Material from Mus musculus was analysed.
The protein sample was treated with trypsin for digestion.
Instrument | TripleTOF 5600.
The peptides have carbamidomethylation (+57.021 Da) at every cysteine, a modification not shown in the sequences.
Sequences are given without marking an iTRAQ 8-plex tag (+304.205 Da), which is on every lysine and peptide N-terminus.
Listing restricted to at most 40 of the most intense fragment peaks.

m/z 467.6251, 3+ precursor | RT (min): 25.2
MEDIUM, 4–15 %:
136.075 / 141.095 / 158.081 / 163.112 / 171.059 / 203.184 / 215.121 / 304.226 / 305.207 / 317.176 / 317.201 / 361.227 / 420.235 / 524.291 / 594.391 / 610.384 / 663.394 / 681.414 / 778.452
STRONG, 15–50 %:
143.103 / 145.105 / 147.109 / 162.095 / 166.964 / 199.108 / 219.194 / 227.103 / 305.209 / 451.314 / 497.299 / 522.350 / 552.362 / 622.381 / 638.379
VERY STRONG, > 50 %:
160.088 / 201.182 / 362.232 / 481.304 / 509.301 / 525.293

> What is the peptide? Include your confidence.
1. GYILQAK | 95%

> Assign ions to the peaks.
362.23  b1
525.29  b2
451.31  y1
497.30  a2
638.38  b3
522.35  y2
305.21  whole tag
610.38  a3
136.08  Imm-Y

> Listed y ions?
y1 and y2.

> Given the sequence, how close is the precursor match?
A theoretical m/z of 467.6289 puts the error at -8.1 ppm.